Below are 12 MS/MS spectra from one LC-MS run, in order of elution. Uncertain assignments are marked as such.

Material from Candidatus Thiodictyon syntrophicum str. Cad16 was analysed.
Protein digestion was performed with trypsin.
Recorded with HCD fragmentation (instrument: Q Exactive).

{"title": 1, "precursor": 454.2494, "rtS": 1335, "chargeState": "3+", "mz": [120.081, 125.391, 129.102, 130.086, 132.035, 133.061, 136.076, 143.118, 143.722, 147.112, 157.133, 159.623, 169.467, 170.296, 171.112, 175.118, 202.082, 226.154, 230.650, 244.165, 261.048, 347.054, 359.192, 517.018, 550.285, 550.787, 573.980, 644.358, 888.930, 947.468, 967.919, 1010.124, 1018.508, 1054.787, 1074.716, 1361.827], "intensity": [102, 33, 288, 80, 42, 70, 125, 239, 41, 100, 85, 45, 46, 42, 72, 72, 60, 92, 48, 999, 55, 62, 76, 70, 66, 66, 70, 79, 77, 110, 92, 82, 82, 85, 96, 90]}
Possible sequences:
1. VATSELSSVKDPK [0.90]
Fragment annotation:
y1-H2O 129.102
y1-NH3 130.086
a2 143.118
y1 147.112
b2 171.112
y2-H2O 226.154
y2 244.165
b4 359.192
b11-H2O++ 550.285
b11-NH3++ 550.787

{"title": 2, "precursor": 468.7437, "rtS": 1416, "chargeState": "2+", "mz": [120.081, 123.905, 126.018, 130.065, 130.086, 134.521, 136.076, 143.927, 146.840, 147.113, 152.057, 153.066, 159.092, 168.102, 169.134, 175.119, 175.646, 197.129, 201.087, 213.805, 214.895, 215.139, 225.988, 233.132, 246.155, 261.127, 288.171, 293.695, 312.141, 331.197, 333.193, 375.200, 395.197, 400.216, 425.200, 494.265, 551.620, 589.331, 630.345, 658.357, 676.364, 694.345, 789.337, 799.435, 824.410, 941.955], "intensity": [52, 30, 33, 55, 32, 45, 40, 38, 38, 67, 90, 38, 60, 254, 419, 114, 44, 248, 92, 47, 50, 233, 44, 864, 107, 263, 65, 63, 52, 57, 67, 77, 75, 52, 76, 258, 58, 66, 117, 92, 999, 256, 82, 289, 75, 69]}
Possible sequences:
1. M(+15.99)LSTLEAR [0.75]
Fragment annotation:
y1 175.119
b2-CH4SO 197.129
EA internal 201.087
TL internal 215.139
a2 233.132
y2 246.155
b2 261.127
y3 375.200
y5 589.331
y6-H2O 658.357
y6 676.364

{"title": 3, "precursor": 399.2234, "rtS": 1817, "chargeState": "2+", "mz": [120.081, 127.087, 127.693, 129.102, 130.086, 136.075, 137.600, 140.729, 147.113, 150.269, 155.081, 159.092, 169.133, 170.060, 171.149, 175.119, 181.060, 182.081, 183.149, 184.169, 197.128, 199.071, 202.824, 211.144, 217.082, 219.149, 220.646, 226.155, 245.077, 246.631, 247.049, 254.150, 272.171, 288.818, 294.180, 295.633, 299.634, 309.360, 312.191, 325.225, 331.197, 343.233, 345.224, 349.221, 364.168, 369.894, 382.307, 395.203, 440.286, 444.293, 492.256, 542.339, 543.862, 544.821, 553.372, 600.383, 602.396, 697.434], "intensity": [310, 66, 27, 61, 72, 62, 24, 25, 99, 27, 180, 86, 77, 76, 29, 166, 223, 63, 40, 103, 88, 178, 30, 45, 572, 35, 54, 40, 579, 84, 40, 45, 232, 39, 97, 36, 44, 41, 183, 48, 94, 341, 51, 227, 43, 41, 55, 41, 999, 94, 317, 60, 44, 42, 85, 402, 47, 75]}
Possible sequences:
1. DELPPVK [0.60]
Fragment annotation:
y1-H2O 129.102
y1-NH3 130.086
y1 147.113
a2 217.082
y4++ 220.646
b2 245.077
PPV internal 294.180
y3-H2O 325.225
y3 343.233
y4 440.286
y5 553.372
Probably co-isolated: VPGVVAVR (2+, m/z 398.76): y1 175.119, b2 197.128, b3 254.150, y3 345.224, y4 444.293, y6 600.383, y7 697.434

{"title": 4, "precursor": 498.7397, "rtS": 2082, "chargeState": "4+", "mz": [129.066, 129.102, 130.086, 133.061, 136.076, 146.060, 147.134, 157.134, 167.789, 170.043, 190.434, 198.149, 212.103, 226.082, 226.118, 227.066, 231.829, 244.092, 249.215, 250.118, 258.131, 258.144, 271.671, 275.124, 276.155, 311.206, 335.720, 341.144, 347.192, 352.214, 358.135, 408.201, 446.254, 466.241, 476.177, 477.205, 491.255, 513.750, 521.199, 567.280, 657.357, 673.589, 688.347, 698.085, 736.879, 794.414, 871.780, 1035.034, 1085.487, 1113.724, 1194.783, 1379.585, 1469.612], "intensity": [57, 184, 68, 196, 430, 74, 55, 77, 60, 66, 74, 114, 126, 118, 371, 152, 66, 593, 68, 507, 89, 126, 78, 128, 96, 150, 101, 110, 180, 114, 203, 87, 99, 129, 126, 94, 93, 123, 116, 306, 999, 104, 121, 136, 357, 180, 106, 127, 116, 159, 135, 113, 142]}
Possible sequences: no peptide assigned

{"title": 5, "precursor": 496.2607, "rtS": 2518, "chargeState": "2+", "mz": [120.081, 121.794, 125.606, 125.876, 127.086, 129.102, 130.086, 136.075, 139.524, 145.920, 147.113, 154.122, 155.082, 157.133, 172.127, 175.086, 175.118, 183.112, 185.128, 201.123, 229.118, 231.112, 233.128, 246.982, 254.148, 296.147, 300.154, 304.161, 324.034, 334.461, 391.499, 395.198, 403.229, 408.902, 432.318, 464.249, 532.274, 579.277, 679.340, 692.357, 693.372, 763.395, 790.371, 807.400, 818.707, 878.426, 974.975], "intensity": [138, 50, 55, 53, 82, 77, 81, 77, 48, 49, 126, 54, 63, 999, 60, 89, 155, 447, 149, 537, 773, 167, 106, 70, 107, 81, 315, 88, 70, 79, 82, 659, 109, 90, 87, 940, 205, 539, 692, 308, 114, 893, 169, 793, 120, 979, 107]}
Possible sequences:
1. LDALDGPYK [0.98]
Fragment annotation:
GP-CO internal 127.086
y1-H2O 129.102
y1-NH3 130.086
imm(Y) 136.075
y1 147.113
GP internal 155.082
AL-CO internal 157.133
AL internal 185.128
a2 201.123
b2 229.118
b3 300.154
y4 464.249
y5 579.277
y6 692.357
y7 763.395
y8 878.426

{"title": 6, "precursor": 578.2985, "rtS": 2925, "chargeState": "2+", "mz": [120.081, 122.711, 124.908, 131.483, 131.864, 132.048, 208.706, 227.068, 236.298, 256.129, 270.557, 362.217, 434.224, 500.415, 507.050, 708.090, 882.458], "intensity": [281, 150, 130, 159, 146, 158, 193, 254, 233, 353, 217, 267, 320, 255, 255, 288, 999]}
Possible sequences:
1. SSVFTSITDAK [0.60]
Fragment annotation:
imm(F) 120.081
b3-H2O 256.129
y4 434.224
y8 882.458

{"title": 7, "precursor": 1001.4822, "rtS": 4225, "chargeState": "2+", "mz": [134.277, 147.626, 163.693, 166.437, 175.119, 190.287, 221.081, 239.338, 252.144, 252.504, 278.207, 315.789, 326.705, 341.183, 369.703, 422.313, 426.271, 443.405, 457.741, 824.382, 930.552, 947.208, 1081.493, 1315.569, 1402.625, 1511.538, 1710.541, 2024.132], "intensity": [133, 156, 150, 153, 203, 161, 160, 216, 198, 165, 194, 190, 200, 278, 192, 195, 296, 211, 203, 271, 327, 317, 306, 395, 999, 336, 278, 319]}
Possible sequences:
1. GLTSLQSSFEQTTFNADR [0.90]
Fragment annotation:
y1 175.119
b4-H2O 341.183
y9 1081.493
y12 1402.625

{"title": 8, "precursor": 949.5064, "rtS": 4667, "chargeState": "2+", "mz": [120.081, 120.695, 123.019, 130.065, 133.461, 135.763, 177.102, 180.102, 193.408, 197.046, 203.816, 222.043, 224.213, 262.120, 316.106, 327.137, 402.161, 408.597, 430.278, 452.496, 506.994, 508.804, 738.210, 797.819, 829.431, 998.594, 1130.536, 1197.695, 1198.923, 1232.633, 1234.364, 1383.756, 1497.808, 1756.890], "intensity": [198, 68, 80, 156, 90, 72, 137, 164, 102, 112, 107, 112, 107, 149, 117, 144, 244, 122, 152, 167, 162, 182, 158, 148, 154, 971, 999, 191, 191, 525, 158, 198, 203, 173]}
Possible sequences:
1. TANDIGEGAAPILTQALSR [0.60]
Fragment annotation:
b4 402.161
y9 998.594
y12 1197.695
y14 1383.756

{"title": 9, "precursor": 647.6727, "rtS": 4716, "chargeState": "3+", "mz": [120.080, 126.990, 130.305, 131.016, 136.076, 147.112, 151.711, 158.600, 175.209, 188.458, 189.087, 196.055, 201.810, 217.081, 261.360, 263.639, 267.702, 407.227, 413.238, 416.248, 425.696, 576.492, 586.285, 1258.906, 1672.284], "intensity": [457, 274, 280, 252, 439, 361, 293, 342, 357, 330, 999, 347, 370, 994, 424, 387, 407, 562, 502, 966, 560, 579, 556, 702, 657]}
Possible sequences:
1. SELIDVLAAEQDHLPYK [0.55]
Fragment annotation:
imm(Y) 136.076
y1 147.112
a2 189.087
b2 217.081
y3 407.227
y10++ 586.285

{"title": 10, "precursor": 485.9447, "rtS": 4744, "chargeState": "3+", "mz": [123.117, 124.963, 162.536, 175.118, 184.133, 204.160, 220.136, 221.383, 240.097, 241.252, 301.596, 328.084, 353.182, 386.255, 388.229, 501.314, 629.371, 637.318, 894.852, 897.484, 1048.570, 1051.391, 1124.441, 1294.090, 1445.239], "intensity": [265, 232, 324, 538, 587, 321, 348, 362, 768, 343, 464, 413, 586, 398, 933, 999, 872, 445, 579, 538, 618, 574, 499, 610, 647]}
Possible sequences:
1. EQLITIEQLVNR [0.90]
Fragment annotation:
y1 175.118
b2-H2O 240.097
b3-H2O 353.182
y3 388.229
y4 501.314
y5 629.371

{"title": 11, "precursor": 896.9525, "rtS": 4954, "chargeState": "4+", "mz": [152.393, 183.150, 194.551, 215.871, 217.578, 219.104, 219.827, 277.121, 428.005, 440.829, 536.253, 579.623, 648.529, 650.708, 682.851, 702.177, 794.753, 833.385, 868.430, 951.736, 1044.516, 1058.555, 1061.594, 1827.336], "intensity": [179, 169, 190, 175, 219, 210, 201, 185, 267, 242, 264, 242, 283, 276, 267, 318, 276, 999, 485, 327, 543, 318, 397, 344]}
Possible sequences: no confident match

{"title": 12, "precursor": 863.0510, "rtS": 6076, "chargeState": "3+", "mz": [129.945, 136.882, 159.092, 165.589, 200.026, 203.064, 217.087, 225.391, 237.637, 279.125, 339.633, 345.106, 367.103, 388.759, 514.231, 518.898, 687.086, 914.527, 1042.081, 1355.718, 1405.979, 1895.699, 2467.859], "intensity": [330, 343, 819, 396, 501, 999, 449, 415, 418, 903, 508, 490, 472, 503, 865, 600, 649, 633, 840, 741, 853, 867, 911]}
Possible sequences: not identified